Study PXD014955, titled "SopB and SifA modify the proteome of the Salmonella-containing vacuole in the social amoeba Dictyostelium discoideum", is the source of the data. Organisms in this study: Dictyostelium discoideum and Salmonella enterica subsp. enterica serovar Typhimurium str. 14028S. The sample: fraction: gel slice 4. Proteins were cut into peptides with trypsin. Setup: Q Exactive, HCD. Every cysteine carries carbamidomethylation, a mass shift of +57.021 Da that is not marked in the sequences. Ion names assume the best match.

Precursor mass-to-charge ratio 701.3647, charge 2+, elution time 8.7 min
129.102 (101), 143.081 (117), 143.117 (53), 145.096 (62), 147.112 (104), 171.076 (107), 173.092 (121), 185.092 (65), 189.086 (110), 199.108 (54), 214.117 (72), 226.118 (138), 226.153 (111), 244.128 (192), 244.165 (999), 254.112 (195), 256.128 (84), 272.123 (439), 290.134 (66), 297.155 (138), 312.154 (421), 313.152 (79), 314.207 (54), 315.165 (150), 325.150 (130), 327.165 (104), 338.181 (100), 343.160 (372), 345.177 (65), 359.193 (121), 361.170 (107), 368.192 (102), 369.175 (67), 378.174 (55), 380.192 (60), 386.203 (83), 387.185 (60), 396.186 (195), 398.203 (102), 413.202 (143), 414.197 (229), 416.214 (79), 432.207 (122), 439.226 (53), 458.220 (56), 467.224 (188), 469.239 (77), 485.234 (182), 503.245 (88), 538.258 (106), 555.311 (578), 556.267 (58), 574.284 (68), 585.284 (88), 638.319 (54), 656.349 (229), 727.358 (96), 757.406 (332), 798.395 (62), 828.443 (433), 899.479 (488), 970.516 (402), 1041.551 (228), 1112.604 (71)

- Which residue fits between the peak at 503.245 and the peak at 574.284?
  The gap equals 71.039 and corresponds to alanine (A), which has a residue mass of 71.037.

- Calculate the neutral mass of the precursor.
  The neutral mass is 1400.715 Da, from (m/z − 1.00728) × 2.

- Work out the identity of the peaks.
  147.11 y1; 244.17 y2; 359.19 y3; 555.31 y5; 757.41 y7; 828.44 y8; 899.48 y9; 970.52 y10; 1041.55 y11; 189.09 b2; 290.13 b3; 361.17 b4; 432.21 b5; 503.25 b6; 574.28 b7; 129.10 y1-H2O; 226.15 y2-H2O; 171.08 b2-H2O; 272.12 b3-H2O; 343.16 b4-H2O; 414.20 b5-H2O; 485.23 b6-H2O; 556.27 b7-H2O; 143.08 int(AA); 145.10 int(TA-CO); 173.09 int(TA); 199.11 int(TP); 214.12 int(AAA); 226.12 int(TAA-H2O); 244.13 int(TAA); 312.15 int(PVD); 315.17 int(TAAA); 345.18 int(TTAA); 413.20 int(TPVD)

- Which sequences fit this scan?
  STTAAAAATTPVDPK [99%]

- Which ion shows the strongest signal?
  m/z 244.165 is due to y2, that is, the last 2 residues (PK), charge 1+.

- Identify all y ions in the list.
  y1, y2, y3, y5, y7, y8, y9, y10 and y11.

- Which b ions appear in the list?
  b2, b3, b4, b5, b6 and b7.